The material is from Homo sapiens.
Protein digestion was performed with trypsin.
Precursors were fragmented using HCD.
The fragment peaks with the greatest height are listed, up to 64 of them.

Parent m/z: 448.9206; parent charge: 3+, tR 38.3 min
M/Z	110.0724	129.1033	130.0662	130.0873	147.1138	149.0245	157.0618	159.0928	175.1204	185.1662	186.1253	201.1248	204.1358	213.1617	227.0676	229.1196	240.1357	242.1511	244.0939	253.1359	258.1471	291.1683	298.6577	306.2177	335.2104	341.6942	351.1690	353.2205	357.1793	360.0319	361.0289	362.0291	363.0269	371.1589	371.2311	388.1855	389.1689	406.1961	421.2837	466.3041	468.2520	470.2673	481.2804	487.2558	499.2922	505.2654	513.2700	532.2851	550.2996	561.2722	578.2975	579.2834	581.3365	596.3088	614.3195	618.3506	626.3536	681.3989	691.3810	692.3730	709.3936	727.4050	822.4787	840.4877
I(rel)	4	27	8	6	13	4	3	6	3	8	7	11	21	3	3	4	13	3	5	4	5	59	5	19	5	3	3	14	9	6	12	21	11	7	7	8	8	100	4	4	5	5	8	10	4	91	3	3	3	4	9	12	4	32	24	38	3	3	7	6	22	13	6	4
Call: EKIQDLLVDSGK
Match probability: 99%
Modifications: none | Elemental formula: C58H101N15O21 | Share of listed intensity explained: 76% | Protein: Tumor necrosis factor receptor superfamily member 10A (TNFRSF10A, O00220) | Location: 442-453 | Observed mass: 1343.740 Da | Order taken from the database: E1-K2
Ions assigned:
y4: 406.1961
y5: 505.2654
y3: 291.1683
y6: 618.3506
b5-H2O: 596.3088
y1-H2O: 129.1033
b5: 614.3195
b6-H2O: 709.3936
y2: 204.1358
b3-H2O: 353.2205
b6: 727.4050
y1: 147.1138
b2-H2O: 240.1357
int DL-CO: 201.1248
y5-H2O: 487.2558
int IQD: 357.1793
y4-NH3: 389.1689
y4-H2O: 388.1855
b4-H2O: 481.2804
int LV-CO: 185.1662
y2-H2O: 186.1253
b3: 371.2311
y1-NH3: 130.0873
b7-H2O: 822.4787
b5-H2O++: 298.6577
int QD: 244.0939
b2: 258.1471
int IQDL: 470.2673
y5++: 253.1359
b7: 840.4877
int DL: 229.1196
b4: 499.2922
int LV: 213.1617
int IQ: 242.1511